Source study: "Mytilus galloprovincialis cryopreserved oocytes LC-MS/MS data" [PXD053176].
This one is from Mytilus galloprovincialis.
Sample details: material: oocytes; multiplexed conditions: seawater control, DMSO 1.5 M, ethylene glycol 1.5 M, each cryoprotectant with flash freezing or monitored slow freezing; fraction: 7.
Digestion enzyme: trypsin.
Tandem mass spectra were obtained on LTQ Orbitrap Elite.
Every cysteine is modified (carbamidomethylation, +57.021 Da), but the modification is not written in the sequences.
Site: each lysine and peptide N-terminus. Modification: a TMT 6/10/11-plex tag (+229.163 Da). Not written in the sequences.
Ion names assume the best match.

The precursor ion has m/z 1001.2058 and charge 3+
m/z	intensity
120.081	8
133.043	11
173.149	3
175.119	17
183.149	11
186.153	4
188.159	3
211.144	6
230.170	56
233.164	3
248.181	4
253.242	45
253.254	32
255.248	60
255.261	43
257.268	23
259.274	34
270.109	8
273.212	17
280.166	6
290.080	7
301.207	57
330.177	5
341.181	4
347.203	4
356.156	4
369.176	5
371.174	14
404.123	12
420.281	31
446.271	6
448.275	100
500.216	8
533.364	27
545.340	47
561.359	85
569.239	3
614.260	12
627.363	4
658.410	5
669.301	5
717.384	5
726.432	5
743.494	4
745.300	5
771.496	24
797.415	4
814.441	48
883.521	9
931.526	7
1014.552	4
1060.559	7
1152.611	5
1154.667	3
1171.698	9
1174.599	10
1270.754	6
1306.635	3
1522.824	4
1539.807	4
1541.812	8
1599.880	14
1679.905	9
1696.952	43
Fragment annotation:
120.081 imm F
133.043 imm C(cam)
175.119 y1
183.149 internal-IP-CO
211.144 internal-IP
230.170 intact tag
270.109 internal-PGD
273.212 a1
290.080 internal-CE
301.207 b1
330.177 y3-NH3
347.203 y3
356.156 internal-PSGN
369.176 internal-PGDV
371.174 internal-PLC
404.123 internal-CEN
420.281 a2
446.271 y4
448.275 b2
500.216 internal-PLCE
533.364 a3
545.340 y5
561.359 b3
614.260 internal-PLCEN
627.363 internal-KPGD
658.410 b4
717.384 y7
745.300 internal-PLCENM
771.496 b5
797.415 y8-NH3
814.441 y8
931.526 b6
1060.559 b7
1154.667 y9-NH3
1171.698 y9
1696.952 y15
What it could be:
1. AFIPLCENMPSGNAVKPGDVVTAR, 0.99
Modifications: only the fixed ones; Theoretical neutral mass: 3000.5931 Da; Precursor error: +0.8 ppm; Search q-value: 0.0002; Protein: Cytosol aminopeptidase (MGAL_10B092340A, A0A8B6DRY9); Measured neutral mass: 3000.596 Da; Order not fixed by the main ion series: N8-M9, P10-V15, G18-D19, T22-A23